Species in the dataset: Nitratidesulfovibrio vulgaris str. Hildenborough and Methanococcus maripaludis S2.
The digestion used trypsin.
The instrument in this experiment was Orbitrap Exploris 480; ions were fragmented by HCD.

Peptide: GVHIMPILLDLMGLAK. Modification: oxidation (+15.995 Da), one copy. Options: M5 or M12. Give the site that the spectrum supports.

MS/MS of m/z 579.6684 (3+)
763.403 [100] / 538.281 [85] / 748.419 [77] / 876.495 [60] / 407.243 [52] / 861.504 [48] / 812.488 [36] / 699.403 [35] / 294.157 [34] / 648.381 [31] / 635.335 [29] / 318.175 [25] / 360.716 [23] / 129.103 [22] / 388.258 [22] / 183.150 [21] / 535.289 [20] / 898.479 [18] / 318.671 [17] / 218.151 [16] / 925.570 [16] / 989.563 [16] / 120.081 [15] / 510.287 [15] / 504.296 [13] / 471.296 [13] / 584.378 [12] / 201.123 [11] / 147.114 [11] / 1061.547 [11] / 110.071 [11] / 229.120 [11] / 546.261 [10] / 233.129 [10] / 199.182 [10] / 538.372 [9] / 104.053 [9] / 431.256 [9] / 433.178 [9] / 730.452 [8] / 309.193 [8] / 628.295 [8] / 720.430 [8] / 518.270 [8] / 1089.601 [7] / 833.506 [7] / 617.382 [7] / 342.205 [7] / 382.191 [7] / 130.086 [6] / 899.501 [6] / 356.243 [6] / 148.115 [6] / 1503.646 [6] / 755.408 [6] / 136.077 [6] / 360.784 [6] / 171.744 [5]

The assignment to M12 agrees with b5+ at 538.281, b7+ at 748.419 and y7+ at 763.403, while the assignment to M5 does not. site: M12 | peptide: GVHIMPILLDLM(+15.99)GLAK.

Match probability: 99%
Fragment assignments: 763.403 y7+; 538.281 b5+; 748.419 b7+; 876.495 y8+; 407.243 b4+; 861.504 b8+; 812.488 y8-CH4SO+; 699.403 y7-CH4SO+; 294.157 b3+; 648.381 y6+; 635.335 b6+; 318.175 b6++; 129.103 a2+; 388.258 y4+; 535.289 y5+; 218.151 y2+; 925.570 y9-CH4SO+; 989.563 y9+; 510.287 a5+; 471.296 y5-CH4SO+; 584.378 y6-CH4SO+; 201.123 y2-NH3+; 147.114 y1+; 110.071 Imm-H; 229.120 int. LD; 104.053 Imm-M; 431.256 b8++; 433.178 int. DLM(+15.99)G; 720.430 a7+; 518.270 y5-NH3+; 1089.601 b10+; 833.506 a8+; 342.205 int. LLD; 382.191 int. HIM; 130.086 y1-NH3+